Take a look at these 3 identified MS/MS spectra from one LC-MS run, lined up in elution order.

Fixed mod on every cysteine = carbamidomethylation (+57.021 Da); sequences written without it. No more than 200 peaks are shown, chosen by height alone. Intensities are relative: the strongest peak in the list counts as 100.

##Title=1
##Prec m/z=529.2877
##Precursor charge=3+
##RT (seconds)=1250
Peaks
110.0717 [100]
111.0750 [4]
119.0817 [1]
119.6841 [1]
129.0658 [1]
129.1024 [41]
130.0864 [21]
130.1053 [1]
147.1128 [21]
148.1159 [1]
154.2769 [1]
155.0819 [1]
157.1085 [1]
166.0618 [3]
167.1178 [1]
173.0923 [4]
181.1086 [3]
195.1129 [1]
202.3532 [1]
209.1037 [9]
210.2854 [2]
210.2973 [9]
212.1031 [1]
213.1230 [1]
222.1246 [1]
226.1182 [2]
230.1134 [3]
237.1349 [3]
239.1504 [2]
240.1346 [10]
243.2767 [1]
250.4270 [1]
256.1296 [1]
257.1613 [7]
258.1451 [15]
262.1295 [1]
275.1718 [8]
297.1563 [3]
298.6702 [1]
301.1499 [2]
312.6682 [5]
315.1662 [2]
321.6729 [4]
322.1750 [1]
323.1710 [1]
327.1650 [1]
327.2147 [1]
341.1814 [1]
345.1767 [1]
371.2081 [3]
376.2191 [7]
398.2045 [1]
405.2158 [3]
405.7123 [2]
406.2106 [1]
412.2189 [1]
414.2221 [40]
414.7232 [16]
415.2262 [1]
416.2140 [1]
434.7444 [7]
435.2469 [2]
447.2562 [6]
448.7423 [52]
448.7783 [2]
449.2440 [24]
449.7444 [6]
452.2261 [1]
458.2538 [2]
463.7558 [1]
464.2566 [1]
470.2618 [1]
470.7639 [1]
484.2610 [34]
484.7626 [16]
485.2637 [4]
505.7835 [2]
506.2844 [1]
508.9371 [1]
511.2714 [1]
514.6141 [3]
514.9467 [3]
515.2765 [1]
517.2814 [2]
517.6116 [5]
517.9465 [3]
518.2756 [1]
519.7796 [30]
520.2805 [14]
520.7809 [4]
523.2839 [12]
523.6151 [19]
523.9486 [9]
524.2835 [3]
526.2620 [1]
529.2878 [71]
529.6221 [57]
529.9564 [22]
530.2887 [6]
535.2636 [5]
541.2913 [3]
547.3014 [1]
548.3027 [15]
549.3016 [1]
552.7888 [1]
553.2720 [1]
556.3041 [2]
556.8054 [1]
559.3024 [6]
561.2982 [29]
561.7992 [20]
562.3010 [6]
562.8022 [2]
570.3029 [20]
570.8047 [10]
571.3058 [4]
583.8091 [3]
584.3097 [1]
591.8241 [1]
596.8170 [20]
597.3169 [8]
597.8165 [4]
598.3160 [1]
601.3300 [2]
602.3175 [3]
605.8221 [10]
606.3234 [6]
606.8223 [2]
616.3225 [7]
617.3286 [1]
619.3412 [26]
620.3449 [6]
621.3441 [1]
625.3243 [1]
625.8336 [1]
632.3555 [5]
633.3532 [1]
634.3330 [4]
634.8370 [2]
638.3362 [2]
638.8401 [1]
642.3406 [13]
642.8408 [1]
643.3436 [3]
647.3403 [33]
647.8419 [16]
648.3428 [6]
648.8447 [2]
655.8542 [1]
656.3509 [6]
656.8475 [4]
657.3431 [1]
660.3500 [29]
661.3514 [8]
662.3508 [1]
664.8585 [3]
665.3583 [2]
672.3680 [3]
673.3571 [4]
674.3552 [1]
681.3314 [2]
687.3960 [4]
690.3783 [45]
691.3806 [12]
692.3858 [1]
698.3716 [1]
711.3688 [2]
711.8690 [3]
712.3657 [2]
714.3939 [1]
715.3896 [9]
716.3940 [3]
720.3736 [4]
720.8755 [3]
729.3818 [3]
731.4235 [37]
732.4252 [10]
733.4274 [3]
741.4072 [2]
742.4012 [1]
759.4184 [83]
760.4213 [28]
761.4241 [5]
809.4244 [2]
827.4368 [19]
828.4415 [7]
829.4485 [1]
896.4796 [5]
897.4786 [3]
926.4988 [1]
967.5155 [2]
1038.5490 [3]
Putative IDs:
1. RGLMTTVHAATATQK (prob. 0.99)
Peak identities:
immonium H	110.07
immonium H iso1	111.08
y1-H2O	129.10
y1-NH3	130.09
y1-H2O iso1	130.11
y1	147.11
y1 iso1	148.12
internal AT-H2O	155.08
internal AT	173.09
internal HA-CO	181.11
internal HA	209.10
internal TQ-H2O	212.10
internal TQ	230.11
internal VH	237.13
y2-H2O	257.16
y2-NH3	258.15
y2	275.17
internal ATQ	301.15
internal AATA	315.17
b6-H2O++	321.67
b6-H2O++ iso1	322.18
b3	327.21
internal ATAT	345.18
b7-H2O++	371.21
y3	376.22
y8-H2O++	405.22
y8-NH3++	405.71
y8-NH3++ iso1	406.21
y8++	414.22
y8++ iso1	414.72
y8++ iso2	415.23
y4	447.26
b8++	448.74
b8++ iso1	449.24
b8++ iso2	449.74
b4	458.25
y9++	463.76
y9++ iso1	464.26
b9++	484.26
b9++ iso1	484.76
b9++ iso2	485.26
b10-NH3++	511.27
b10++	519.78
b10++ iso1	520.28
b10++ iso2	520.78
p-H2O+++	523.28
p-NH3+++	523.62
p-NH3+++ iso1	523.95
p-NH3+++ iso2	524.28
p+++	529.29
p+++ iso1	529.62
p+++ iso2	529.96
p+++ iso3	530.29
b5-H2O	541.29
y5	548.30
y5 iso1	549.30
b5	559.30
b11-H2O++	561.30
b11-H2O++ iso1	561.80
b11-H2O++ iso2	562.30
b11-H2O++ iso3	562.80
b11++	570.30
b11++ iso1	570.80
b11++ iso2	571.31
b12-H2O++	596.82
b12-H2O++ iso1	597.32
b12-H2O++ iso2	597.82
b12-H2O++ iso3	598.32
y6-H2O	601.33
y6-NH3	602.32
b12++	605.82
b12++ iso1	606.32
b12++ iso2	606.82
y6	619.34
y6 iso1	620.34
y6 iso2	621.34
a6	632.36
a6 iso1	633.35
b6-H2O	642.34
b6-H2O iso1	643.34
b13-H2O++	647.34
b13-H2O++ iso1	647.84
b13-H2O++ iso2	648.34
b13-H2O++ iso3	648.84
b13++	656.35
b13++ iso1	656.85
b13++ iso2	657.34
b6	660.35
b6 iso1	661.35
b6 iso2	662.35
y7-H2O	672.37
y7-NH3	673.36
y7-NH3 iso1	674.36
y7	690.38
y7 iso1	691.38
y7 iso2	692.39
b14-H2O++	711.37
b14++	720.37
b14++ iso1	720.88
a7	731.42
a7 iso1	732.43
a7 iso2	733.43
b7-H2O	741.41
b7	759.42
b7 iso1	760.42
b7 iso2	761.42
y8-H2O	809.42
y8	827.44
y8 iso1	828.44
y8 iso2	829.45
b8	896.48
b8 iso1	897.48
y9	926.50
b9	967.52
b10	1038.55

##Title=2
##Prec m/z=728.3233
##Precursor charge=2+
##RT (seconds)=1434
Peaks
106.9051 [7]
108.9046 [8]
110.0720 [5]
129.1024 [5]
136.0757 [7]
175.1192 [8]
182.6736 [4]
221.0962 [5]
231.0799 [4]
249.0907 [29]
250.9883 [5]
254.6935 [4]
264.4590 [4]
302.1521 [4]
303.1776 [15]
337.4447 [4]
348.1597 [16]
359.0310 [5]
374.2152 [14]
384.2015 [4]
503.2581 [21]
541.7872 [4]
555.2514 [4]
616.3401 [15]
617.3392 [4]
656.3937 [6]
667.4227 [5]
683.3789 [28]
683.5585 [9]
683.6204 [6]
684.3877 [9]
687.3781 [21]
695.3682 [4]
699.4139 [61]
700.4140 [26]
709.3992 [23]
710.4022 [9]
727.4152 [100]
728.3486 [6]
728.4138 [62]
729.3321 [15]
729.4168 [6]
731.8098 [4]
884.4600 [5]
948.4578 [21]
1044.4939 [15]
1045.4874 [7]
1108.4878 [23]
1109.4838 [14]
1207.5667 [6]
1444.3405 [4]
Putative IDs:
1. M[Oxidation]TVCNM[Oxidation]AIEAGAR (prob. 0.99)
Peak identities:
y1	175.12
a2	221.10
b2-H2O	231.08
b2	249.09
y3	303.18
b3	348.16
y4	374.22
y5	503.26
y6	616.34
y6 iso1	617.34
y7	687.38
y9-CH4SO	884.46
y9	948.46
y10-CH4SO	1044.49
y10	1108.49
y10 iso1	1109.48
y11	1207.57

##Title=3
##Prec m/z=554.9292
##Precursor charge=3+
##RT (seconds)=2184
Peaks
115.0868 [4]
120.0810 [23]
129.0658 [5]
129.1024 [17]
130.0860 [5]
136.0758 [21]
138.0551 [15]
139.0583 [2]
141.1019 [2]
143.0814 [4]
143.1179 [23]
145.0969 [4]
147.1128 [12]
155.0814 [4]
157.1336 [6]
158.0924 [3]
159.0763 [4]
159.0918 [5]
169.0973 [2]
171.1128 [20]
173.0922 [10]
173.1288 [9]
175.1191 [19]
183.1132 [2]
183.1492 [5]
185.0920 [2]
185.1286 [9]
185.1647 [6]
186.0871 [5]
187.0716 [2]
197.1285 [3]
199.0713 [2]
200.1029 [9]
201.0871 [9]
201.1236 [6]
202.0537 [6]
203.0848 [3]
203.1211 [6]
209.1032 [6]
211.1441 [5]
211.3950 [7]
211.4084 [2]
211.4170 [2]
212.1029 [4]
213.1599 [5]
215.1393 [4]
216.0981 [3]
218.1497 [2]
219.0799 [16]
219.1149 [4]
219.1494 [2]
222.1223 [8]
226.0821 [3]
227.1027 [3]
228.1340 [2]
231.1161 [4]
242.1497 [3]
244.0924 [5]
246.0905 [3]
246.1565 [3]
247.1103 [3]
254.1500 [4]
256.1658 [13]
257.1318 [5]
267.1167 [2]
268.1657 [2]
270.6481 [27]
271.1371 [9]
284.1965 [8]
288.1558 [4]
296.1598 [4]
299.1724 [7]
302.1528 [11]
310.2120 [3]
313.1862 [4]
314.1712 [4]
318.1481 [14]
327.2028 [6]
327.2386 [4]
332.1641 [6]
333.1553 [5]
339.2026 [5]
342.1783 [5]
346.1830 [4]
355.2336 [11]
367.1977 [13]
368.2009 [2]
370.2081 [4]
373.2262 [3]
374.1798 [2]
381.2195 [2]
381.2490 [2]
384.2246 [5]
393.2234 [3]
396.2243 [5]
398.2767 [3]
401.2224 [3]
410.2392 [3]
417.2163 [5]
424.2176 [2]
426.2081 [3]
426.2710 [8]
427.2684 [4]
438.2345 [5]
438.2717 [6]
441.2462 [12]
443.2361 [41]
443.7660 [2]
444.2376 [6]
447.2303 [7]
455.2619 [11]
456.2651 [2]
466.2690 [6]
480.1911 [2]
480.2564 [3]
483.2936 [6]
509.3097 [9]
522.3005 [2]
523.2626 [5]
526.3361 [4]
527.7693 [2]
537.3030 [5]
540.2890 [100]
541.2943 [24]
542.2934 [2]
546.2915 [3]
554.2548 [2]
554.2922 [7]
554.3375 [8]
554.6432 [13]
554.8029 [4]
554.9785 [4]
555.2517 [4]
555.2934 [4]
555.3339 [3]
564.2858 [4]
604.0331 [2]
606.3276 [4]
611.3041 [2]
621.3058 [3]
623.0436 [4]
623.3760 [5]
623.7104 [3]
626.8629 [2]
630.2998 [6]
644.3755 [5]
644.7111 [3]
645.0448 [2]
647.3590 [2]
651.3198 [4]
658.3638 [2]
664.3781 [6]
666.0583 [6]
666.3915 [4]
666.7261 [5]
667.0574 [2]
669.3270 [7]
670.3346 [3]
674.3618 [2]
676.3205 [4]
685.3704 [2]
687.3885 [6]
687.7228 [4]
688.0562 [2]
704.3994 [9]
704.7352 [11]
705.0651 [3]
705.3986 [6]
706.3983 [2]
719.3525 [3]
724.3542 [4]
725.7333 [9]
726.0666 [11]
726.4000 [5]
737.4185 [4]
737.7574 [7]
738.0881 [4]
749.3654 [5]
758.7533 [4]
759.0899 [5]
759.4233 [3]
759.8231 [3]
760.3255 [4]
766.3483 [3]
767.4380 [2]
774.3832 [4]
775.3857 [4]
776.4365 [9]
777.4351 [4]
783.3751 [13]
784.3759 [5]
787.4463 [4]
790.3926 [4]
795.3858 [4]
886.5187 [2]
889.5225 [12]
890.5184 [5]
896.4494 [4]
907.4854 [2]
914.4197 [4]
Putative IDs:
1. VAM[Oxidation]VFGQMNEPPGNR (prob. 0.99)
Peak identities:
immonium F	120.08
a2	143.12
y1-NH3	158.09
b2	171.11
y1	175.12
y4++	222.12
b3-CH4SO	254.15
y5++	270.65
b3	318.15
internal FGQ	333.16
y3	346.18
b4	417.22
y4-NH3	426.21
y4	443.24
y4 iso1	444.24
y5-NH3	523.26
y5	540.29
y5 iso1	541.29
y5 iso2	542.29
b5	564.29
b6	621.31
y6-H2O	651.32
y6	669.33
y6 iso1	670.33
b7-CH4SO	685.37
b7	749.37
y7-NH3	766.35
y7	783.38
y7 iso1	784.38
y8	914.42

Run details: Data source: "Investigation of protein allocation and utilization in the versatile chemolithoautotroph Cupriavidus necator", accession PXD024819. Sampled organism(s): Cupriavidus necator H16. Bead-beating lysis in urea/TEAB, DTT reduction, chloroacetamide alkylation, Lys-C and trypsin digestion, SPE cleanup; nanoLC C18 (50 cm) 90 min gradient on Q Exactive HF, data-dependent top-8 acquisition, label-free. Sample details: strain: H16 (DSM 428); genome: GCA_000009285.2; material: whole cells; setting: chemostat steady state; medium: minimal medium, ammonium limitation (fructose carbon source); dilution rate: 0.20 per hour. Digestion enzyme: trypsin. Instrument = Q Exactive HF; fragmentation = HCD.